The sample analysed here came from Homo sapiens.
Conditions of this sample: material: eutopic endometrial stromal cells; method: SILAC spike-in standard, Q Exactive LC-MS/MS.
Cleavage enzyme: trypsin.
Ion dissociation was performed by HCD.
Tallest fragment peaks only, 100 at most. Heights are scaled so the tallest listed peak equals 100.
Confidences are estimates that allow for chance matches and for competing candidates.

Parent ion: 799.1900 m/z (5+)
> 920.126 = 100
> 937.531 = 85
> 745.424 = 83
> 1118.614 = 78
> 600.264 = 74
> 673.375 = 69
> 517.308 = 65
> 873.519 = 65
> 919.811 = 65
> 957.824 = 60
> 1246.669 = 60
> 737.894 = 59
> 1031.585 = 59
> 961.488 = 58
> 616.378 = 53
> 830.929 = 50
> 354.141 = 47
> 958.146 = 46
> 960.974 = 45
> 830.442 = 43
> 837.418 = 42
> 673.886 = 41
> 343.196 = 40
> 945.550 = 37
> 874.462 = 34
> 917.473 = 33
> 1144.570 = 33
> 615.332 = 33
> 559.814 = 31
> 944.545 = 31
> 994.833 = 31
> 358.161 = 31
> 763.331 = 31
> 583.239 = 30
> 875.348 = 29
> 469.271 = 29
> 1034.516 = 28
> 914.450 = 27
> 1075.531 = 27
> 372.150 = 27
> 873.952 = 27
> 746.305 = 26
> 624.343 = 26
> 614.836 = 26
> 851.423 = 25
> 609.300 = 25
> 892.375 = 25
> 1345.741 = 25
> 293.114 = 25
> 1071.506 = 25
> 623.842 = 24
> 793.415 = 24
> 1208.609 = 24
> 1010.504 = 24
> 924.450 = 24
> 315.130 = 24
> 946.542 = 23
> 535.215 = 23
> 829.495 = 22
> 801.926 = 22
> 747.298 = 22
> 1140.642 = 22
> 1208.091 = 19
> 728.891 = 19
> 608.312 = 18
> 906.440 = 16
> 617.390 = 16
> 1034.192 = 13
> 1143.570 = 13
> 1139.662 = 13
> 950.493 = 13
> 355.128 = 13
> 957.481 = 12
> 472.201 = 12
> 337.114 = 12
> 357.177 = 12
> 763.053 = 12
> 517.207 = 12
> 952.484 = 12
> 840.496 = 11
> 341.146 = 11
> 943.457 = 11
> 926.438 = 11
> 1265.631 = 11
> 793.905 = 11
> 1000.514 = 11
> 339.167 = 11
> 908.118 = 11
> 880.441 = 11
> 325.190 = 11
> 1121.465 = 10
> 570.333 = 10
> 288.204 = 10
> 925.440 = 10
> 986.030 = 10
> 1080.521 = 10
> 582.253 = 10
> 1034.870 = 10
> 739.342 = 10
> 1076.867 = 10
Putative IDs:
1. DIENQYETQITQIEHEVSSSGQEVQSSAKEVTQLR via the M+1 peak 85%
Chemical formula: C166H268N48O66; Protein: Keratin, type I cytoskeletal 9 (KRT9, P35527); Residues: 340-374; Observed mass: 3990.914 Da (M+1 peak)
Peak identities: 288.204 (y2), 517.308 (y4), 616.378 (y5), 745.424 (y6), 873.519 (y7), 944.545 (y8), 1031.585 (y9), 1118.614 (y10), 559.814 (y10^2), 1246.669 (y11), 623.842 (y11^2), 1345.741 (y12), 673.375 (y12^2), 737.894 (y13^2), 801.926 (y14^2), 830.442 (y15^2), 873.952 (y16^2), 917.473 (y17^2), 960.974 (y18^2), 1010.504 (y19^2), 1143.570 (y21^2), 1208.091 (y22^2), 919.811 (y25^3), 957.481 (y26^3), 1076.867 (y29^3), 358.161 (b3), 472.201 (b4), 600.264 (b5), 763.331 (b6), 892.375 (b7), 1121.465 (b9), 614.836 (y11-H2O^2), 615.332 (y11-NH3^2), 728.891 (y13-H2O^2), 793.415 (y14-NH3^2), 952.484 (y18-NH3^2), 582.253 (b5-H2O), 583.239 (b5-NH3), 746.305 (b6-NH3), 875.348 (b7-NH3), 293.114 (int YE), 315.130 (int GQE), 339.167 (int IEN-H2O), 343.196 (int TQI), 354.141 (int ENQ-H2O), 357.177 (int IEN), 372.150 (int ENQ), 535.215 (int ENQY), 624.343 (y11^2+i), 874.462 (y16^2+i), 945.550 (y8+i)